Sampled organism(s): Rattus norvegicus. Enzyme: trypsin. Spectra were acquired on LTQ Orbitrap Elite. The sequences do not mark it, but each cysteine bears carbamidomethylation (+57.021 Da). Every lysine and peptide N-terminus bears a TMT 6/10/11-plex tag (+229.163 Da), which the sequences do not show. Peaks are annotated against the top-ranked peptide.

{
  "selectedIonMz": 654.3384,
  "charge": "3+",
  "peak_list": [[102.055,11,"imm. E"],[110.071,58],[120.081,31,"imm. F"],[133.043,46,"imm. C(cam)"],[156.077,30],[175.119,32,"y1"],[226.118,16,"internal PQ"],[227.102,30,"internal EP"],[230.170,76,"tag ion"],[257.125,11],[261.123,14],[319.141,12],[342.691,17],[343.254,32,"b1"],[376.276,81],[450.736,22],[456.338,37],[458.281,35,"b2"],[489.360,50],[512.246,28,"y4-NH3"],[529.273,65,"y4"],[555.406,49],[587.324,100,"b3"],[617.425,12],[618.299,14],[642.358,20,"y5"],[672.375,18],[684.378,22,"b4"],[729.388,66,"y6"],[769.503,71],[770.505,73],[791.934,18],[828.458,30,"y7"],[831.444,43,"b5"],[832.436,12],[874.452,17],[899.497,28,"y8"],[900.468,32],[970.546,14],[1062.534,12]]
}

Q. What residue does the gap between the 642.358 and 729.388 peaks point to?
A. The two peaks differ by 87.030; this matches serine (S), residue mass 87.032.

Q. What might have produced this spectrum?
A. LDEPFCAAVSIPQER
How sure: 99%

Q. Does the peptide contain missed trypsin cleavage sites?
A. None were missed.

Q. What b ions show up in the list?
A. b1, b2, b3, b4 and b5.